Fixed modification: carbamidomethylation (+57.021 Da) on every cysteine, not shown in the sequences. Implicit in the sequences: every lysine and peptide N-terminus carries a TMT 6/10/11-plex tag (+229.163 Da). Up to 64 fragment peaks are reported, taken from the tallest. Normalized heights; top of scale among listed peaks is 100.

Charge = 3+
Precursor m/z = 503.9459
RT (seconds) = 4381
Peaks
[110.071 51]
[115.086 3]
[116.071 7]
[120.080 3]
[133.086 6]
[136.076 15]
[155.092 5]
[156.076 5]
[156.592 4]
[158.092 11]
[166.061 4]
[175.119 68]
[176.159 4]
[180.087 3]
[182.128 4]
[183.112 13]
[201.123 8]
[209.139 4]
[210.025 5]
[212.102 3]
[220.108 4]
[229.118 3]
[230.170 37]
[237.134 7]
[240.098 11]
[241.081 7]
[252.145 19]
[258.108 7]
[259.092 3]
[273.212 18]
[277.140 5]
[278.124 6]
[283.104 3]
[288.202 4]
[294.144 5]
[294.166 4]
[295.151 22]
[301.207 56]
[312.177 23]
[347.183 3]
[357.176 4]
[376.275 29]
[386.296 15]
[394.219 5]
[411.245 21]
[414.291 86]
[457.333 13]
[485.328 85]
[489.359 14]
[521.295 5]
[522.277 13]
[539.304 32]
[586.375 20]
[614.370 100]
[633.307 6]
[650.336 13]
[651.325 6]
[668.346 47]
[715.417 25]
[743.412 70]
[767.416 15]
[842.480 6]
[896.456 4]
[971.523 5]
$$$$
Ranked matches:
1. ALAEEVEQVHR - 99%
Calculated monoisotopic mass: 1508.8150 Da
Backbone bonds with an ion: 10 of 10
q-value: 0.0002
Protein: Apolipoprotein L2 (APOL2, Q9BQE5)
Protein positions: 101-111
Taxon: Homo sapiens
Measured neutral mass: 1508.816 Da
Order not shown by the fragments: none
Annotation: 110.071 is Imm-H; 156.592 is y2++; 158.092 is y1-NH3; 175.119 is y1; 201.123 is internal-EV-CO; 209.139 is internal-VH-CO; 229.118 is internal-EV; 230.170 is tag ion; 237.134 is internal-VH; 240.098 is internal-EQ-H2O; 241.081 is internal-EE-H2O; 258.108 is internal-EQ; 259.092 is internal-EE; 273.212 is a1; 294.166 is y2-H2O; 295.151 is y2-NH3; 301.207 is b1; 312.177 is y2; 357.176 is internal-VEQ; 386.296 is a2; 394.219 is y3-NH3; 411.245 is y3; 414.291 is b2; 457.333 is a3; 485.328 is b3; 521.295 is y4-H2O; 522.277 is y4-NH3; 539.304 is y4; 586.375 is a4; 614.370 is b4; 650.336 is y5-H2O; 651.325 is y5-NH3; 668.346 is y5; 715.417 is a5; 743.412 is b5; 767.416 is y6; 842.480 is b6; 896.456 is y7; 971.523 is b7

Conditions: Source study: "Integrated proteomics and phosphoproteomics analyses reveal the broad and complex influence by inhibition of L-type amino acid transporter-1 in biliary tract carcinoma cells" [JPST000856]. In terms of species, the sample is from Homo sapiens. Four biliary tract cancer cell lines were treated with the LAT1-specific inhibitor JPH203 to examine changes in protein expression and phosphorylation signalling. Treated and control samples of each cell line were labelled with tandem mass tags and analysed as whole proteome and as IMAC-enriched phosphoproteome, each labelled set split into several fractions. Sample conditions: strain: KKU-100; material: biliary tract cancer cells; extract: whole proteome. Protein cleavage by trypsin. MS used: Q Exactive.